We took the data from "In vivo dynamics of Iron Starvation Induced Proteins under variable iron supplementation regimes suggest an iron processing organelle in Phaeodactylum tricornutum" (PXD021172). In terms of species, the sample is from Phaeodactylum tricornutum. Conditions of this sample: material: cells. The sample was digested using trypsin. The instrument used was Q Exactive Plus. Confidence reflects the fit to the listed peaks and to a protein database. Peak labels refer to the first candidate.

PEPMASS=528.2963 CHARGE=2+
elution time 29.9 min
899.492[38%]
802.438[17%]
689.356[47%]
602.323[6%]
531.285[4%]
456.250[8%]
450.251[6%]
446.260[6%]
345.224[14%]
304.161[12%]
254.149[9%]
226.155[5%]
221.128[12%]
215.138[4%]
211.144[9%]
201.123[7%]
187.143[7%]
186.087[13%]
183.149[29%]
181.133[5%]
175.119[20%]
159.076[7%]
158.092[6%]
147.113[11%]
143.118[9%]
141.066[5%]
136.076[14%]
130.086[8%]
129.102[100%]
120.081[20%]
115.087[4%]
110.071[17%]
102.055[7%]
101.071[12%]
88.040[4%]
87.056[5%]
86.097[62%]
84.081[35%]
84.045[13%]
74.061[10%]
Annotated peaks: y1 at 175.119, y3 at 345.224, y5 at 531.285, y6 at 602.323, y7 at 689.356, y8 at 802.438, y9 at 899.492, y9++ at 450.251, b2 at 254.149, y1-NH3 at 158.092, a1 at 129.102, a2 at 226.155, internal SA-H2O at 141.066, internal SA at 159.076, internal PI-CO at 183.149, internal IS at 201.123, internal PI at 211.144, imm. L/I at 86.097, imm. D at 88.040
Interpretation: (cam)-VPISAADVAR
Estimated probability: 90%
Other possibilities: -
Monoisotopic mass: 1054.5771 Da
Precursor error: +0.9 ppm
Intensity explained: 63%
Cleavages seen: 7 of 9
Observed mass: 1054.578 Da
Order taken from the database: A6-D7, V8-A9